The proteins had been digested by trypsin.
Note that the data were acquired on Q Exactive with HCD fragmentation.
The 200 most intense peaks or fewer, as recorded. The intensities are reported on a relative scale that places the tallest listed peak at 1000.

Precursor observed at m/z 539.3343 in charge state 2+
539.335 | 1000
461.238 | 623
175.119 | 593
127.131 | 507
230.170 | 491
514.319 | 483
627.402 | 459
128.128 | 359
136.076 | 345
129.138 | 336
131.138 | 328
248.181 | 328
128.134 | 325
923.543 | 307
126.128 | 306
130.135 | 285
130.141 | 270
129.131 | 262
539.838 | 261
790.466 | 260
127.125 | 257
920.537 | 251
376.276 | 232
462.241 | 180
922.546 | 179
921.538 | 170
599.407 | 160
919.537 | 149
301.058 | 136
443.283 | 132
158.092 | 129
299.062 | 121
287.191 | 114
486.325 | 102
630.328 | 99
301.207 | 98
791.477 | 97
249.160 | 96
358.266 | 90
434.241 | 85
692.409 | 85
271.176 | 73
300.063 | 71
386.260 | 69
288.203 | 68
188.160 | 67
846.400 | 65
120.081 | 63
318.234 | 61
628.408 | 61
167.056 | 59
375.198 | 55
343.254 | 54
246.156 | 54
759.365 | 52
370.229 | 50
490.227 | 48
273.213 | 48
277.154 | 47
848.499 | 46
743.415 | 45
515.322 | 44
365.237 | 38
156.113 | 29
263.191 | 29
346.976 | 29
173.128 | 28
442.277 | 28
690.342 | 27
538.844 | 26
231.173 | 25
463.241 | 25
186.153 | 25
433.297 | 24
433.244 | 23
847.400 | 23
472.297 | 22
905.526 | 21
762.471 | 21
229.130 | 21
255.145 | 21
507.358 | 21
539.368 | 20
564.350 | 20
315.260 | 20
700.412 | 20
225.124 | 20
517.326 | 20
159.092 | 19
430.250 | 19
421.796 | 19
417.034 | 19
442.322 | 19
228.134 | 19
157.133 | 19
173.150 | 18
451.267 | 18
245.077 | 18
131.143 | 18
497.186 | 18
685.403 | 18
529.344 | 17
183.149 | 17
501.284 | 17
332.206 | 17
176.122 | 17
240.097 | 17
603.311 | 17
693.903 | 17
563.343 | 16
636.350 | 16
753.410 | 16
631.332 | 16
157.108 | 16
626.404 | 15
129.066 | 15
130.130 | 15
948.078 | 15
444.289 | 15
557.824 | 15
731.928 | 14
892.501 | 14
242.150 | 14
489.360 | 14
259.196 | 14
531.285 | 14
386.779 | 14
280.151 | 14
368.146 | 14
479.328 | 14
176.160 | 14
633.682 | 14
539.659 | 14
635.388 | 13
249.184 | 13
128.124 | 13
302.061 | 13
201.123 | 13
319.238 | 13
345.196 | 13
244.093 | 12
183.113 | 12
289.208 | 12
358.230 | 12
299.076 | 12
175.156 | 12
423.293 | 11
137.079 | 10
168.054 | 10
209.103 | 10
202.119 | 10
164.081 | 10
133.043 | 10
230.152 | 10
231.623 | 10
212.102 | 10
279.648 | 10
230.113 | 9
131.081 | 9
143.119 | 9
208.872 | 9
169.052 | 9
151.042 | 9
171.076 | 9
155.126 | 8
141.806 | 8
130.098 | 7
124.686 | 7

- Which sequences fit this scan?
  [+229.1629]-GVGAIYIR
Posterior probability: 99%

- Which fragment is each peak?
  reporter = 126.128, reporter = 127.125, reporter = 127.131, reporter = 128.124, reporter = 128.128, reporter = 128.134, reporter = 129.131, reporter = 129.138, reporter = 130.130, reporter = 130.135, reporter = 130.141, reporter = 131.138, reporter = 131.143, immonium Y = 136.076, immonium Y 13C = 137.079, y1-H2O = 157.108, y1-NH3 = 158.092, y1 = 175.119, y1 13C = 176.122, int(VGA) = 228.134, intact tag = 230.170, intact tag 13C = 231.173, int(GAI) = 242.150, a1 = 259.196, y2-NH3 = 271.176, b1 = 287.191, y2 = 288.203, y2 13C = 289.208, a2 = 358.266, b2 = 386.260, y3-NH3 = 434.241, b3 = 443.283, b3 13C = 444.289, y3 = 451.267, a4 = 486.325, b4 = 514.319, b4 13C = 515.322, precursor^2 = 539.335, precursor^2 13C = 539.838, y4 = 564.350, a5 = 599.407, b5 = 627.402, b5 13C = 628.408, y5 = 635.388, y6 = 692.409, a6 = 762.471, b6 = 790.466, b6 13C = 791.477

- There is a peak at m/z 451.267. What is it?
  m/z: 451.267 | Ion: y3 | Description: the last 3 residues (YIR), charge 1+

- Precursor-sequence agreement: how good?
  Computed m/z 539.3345, giving -0.4 ppm error.